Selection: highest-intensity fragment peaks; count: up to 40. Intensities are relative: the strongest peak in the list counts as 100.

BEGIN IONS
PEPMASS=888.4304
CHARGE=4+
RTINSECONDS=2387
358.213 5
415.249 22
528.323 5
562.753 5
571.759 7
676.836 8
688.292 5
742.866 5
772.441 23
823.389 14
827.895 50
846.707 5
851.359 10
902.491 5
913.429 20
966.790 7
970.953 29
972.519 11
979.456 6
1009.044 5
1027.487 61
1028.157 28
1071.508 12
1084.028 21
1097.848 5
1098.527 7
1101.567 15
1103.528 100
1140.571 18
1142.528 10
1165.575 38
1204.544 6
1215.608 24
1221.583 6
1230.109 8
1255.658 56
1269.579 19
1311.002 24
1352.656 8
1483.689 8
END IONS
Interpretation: ELPEGQFEYKYIIDGEWTHNEAEPFIGPNK (prob. 90%)
Modifications: none
Formula: C164H232N38O51
Precursor mass error: +5.5 ppm
Matched intensity: 64%
Bonds covered: 14 of 29
Order not shown by the fragments: E1-L2, P3-E4, G5-K10, G15-T18, A22-E23, P24-F25, I26-G27, P28-K30
Fragment ions: 1103.528 = y28(3+), 1027.487 = y18(2+), 827.895 = y28(4+), 1165.575 = y20(2+), 970.953 = y17(2+), 1028.157 = y26(3+), 1215.608 = y11, 772.441 = y7, 1084.028 = y19(2+), 913.429 = y16(2+), 1101.567 = y10, 972.519 = y9, 1352.656 = y12, 676.836 = y12(2+), 1204.544 = b10-NH3, 1221.583 = b10, 358.213 = y3, 528.323 = y5, 688.292 = internal-PEGQFE

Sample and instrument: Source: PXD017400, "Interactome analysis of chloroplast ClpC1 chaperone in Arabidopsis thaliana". Source organism: Arabidopsis thaliana. Recorded for this sample: material: rosette leaf, StrepTactin affinity eluate. Proteolysis was carried out with trypsin. Source instrument: Q Exactive.